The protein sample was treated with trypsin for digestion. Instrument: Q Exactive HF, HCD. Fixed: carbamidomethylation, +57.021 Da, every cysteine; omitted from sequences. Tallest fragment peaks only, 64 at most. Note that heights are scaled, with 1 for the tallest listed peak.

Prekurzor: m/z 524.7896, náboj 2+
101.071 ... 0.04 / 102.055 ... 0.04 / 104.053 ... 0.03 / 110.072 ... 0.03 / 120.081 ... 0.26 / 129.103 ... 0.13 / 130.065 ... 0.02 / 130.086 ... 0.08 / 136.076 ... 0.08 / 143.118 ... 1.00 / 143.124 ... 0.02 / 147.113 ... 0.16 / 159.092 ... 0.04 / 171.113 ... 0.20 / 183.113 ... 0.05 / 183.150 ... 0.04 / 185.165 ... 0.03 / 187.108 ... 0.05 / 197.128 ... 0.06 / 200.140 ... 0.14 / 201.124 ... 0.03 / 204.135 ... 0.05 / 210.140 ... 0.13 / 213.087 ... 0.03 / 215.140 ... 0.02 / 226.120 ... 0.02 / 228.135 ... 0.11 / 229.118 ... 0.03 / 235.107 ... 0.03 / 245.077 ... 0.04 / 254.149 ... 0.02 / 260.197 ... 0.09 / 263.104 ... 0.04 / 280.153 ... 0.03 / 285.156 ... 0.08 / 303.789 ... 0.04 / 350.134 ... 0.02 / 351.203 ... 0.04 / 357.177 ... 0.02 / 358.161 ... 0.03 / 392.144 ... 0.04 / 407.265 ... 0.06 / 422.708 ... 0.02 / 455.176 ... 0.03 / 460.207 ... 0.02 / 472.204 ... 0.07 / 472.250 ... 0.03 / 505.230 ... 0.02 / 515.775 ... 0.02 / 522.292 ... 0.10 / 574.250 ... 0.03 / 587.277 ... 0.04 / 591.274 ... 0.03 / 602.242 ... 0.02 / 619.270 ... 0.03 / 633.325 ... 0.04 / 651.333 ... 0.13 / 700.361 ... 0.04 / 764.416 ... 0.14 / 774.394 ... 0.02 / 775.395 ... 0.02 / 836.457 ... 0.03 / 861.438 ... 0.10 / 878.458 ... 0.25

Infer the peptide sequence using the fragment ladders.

The neutral mass calculated from the precursor m/z 524.7896 and charge 2+ is 1047.565 Da.

y ladder, starting at 19.018 for water plus a proton, read from the C-terminus:
y1 147.113: +128.095 = K
y2 260.197: +113.084 = L/I
y3 407.265: +147.068 = F
y4 522.292: +115.027 = D
y5 651.333: +129.041 = E
y6 764.416: +113.083 = L/I
y7 878.458: +114.042 = N
Remainder from the last y ion to MH+: 170.11 = maybe A + V, or G + L/I; order not shown

b ions in order from the N-terminus, measured from a proton (1.007):
b2 171.113: +170.106 = maybe A + V, or G + L/I; order not shown
b3 285.156: +114.043 = N

The steps fix <gap 170.106>NLEDFLK, where a mass stands for residues that they leave open. I and L are not distinguished.

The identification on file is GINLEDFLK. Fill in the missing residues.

The gap of 170.106 is GI, calculated 170.106.
Whole peptide: calculated 1047.560 Da, measured 1047.565.

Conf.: 0.99
Explained peaks:
102.055,imm E
120.081,imm F
129.103,y1-H2O
130.086,y1-NH3
143.118,a2
147.113,y1
171.113,b2
200.140,IN-CO internal
228.135,IN internal
235.107,DF-CO internal
245.077,ED internal
260.197,y2
263.104,DF internal
285.156,b3
357.177,NLE internal
358.161,LED internal
392.144,EDF internal
407.265,y3
472.204,NLED internal
505.230,LEDF internal
522.292,y4
633.325,y5-H2O
651.333,y5
764.416,y6
861.438,y7-NH3
878.458,y7